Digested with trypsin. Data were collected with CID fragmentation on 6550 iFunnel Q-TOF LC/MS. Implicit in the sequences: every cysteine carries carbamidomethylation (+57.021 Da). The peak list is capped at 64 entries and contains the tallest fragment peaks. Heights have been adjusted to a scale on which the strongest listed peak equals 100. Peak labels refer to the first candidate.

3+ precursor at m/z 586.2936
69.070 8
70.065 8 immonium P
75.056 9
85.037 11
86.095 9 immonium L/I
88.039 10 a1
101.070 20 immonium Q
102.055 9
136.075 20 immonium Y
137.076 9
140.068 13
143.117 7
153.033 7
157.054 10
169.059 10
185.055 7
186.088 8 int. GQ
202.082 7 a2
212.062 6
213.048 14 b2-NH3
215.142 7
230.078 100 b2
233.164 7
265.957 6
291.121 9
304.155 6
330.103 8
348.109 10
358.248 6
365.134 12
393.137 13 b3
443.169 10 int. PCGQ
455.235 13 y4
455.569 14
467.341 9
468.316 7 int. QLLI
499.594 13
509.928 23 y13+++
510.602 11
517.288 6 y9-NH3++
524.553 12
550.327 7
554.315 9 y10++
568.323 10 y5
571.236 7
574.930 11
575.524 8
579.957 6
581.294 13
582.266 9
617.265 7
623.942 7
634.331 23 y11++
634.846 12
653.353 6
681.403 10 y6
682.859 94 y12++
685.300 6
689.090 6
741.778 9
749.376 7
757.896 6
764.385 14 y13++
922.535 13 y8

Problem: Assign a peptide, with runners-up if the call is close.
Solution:
#1 DNYPCGQQLLIHNGK | 90%